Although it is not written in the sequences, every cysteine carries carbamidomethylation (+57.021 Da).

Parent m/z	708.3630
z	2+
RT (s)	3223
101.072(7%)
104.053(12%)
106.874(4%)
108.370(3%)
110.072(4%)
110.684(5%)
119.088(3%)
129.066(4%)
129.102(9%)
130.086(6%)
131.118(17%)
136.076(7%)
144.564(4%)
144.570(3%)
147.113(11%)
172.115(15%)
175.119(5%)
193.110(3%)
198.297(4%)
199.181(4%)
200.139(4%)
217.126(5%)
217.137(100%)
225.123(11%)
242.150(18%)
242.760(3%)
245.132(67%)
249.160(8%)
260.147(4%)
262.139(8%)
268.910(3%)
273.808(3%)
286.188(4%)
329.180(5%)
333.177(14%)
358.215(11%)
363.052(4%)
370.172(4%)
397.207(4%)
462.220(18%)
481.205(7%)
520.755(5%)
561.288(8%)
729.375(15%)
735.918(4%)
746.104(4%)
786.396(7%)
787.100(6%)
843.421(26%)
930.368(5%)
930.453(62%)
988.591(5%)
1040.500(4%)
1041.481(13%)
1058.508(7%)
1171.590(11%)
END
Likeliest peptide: MILQSGGPAVEADK 99%
Mods: none
Chemical formula: C60H102N16O21S
Monoisotopic mass: 1414.7126 Da
Matched intensity: 73%
Bonds covered: 11 of 13
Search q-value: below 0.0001
Precursor neutral mass: 1414.711 Da
Residues the ladder does not order: M1-I2, P8-A9
Labelled peaks: 101.072 is imm. Q, 104.053 is imm. M, 129.102 is y1-H2O, 130.086 is y1-NH3, 147.113 is y1, 217.137 is a2, 242.150 is int. LQ, 245.132 is b2, 262.139 is y2, 329.180 is int. LQS, 333.177 is y3, 358.215 is b3, 397.207 is int. PAVE, 462.220 is y4, 520.755 is y11-H2O^2+, 561.288 is y5, 729.375 is y7, 786.396 is y8, 843.421 is y9, 930.453 is y10, 1040.500 is y11-H2O, 1041.481 is y11-NH3, 1058.508 is y11, 1171.590 is y12

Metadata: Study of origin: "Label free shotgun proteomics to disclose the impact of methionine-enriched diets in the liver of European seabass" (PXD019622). The biological material was derived from Dicentrarchus labrax. Enzyme used for proteolysis: trypsin. The instrument used was Q Exactive.